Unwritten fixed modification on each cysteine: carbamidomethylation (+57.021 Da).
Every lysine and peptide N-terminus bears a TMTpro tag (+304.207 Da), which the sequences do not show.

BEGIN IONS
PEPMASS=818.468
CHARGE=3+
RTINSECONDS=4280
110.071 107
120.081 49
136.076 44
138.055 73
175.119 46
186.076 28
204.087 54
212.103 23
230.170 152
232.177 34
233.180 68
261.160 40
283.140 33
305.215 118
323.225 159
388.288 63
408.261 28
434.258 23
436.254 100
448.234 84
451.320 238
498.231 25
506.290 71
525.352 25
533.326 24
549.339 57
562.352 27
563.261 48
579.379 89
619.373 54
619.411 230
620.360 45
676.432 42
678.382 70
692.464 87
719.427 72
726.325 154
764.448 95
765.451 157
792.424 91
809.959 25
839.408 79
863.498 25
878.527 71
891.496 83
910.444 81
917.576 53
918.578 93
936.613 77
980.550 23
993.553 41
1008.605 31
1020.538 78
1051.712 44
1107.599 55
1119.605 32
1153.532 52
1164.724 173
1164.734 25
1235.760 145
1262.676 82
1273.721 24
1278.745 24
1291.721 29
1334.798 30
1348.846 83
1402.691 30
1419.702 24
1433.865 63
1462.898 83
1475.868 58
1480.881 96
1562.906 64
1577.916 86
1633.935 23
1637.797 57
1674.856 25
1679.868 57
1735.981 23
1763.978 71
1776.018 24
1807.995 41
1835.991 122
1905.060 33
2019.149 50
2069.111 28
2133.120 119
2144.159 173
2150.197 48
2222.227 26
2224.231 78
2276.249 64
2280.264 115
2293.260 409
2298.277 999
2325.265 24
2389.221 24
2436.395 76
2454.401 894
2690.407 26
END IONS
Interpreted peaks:
  451.320 y1 +K
  619.411 y3 +PA
  1051.712 y4 +K
  1334.798 y7 +N(-17.03)GE
  1433.865 y8 +V
  1562.906 y9 +E
  1776.018 y11 +NV
  1905.060 y12 +E
  436.254 b1 +M
  549.339 b2 +L
  678.382 b3 +E
  792.424 b4 +N
  891.496 b5 +V
  1020.538 b6 +E
  1119.605 b7 +V
  1402.691 b10 +N(-17.03)GE
  408.261 a1
  863.498 a5
  305.215 cleaved tag
Peptide: MLENVEVN(-17.03)GEKPAK (low, 40%)
Precursor neutral mass: 2452.382 Da

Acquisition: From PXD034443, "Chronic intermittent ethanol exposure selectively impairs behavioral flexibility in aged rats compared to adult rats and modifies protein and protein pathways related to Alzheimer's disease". In terms of species, the sample is from Rattus norvegicus. Peptides were produced with trypsin as the protease. The instrument was Q Exactive HF.